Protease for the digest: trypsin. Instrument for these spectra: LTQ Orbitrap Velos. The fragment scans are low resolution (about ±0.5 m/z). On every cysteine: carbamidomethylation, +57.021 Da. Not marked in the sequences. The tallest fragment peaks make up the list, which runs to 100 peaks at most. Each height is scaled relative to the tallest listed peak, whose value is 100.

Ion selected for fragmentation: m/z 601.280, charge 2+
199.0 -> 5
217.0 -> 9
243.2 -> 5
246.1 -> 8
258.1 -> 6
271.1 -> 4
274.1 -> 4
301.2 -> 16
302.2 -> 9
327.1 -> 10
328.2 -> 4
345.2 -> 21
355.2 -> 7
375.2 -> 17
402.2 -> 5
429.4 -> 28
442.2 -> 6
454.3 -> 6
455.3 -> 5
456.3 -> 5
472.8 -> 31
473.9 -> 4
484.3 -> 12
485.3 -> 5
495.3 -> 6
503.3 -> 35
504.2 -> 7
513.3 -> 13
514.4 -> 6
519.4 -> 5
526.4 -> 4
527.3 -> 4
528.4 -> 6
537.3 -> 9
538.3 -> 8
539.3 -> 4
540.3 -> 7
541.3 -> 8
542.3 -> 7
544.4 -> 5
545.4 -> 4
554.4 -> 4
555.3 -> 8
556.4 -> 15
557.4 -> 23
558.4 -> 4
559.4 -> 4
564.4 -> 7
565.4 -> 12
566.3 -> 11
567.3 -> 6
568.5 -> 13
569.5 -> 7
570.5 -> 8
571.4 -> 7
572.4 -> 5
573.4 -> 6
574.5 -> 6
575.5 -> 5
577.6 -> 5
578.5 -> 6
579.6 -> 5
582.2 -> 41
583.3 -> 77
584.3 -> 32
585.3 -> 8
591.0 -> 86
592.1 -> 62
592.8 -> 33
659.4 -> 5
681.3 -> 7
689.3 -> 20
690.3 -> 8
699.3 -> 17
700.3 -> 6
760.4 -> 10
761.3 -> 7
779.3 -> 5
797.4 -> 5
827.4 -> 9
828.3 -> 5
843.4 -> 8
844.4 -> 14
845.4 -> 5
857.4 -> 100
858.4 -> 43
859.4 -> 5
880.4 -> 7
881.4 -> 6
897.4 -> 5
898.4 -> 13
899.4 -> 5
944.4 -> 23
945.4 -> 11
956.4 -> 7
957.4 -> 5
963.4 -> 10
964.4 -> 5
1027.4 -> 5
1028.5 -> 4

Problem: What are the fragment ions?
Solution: 857.4 = y(7), 858.4 = y(7) 13C, 503.3 = y(4), 472.8 = y(8) 2+, 429.4 = y(7) 2+, 944.4 = y(8), 345.2 = b(4), 689.3 = y(5), 699.3 = b(7), 375.2 = y(3), 513.3 = b(6), 945.4 = y(8) 13C, 327.1 = b(4)-H2O, 760.4 = y(6), 537.3 = y(9) 2+, 827.4 = b(8), 246.1 = y(2), 690.3 = y(5) 13C, 504.2 = y(4) 13C, 681.3 = b(7)-H2O, 956.4 = b(9), 700.3 = b(7) 13C, 495.3 = b(6)-H2O, 442.2 = b(5), 258.1 = b(3), 514.4 = b(6) 13C, 828.3 = b(8) 13C, 957.4 = b(9) 13C, 1027.4 = b(10), 1028.5 = b(10) 13C

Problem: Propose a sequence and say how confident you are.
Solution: AGESPAWQEAR
P(correct): 99%

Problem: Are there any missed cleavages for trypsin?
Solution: The peptide contains none.

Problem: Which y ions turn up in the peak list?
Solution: y2, y3, y4, y5, y6, y7, y8 and y9.

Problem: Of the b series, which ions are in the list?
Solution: b3, b4, b5, b6, b7, b8, b9 and b10.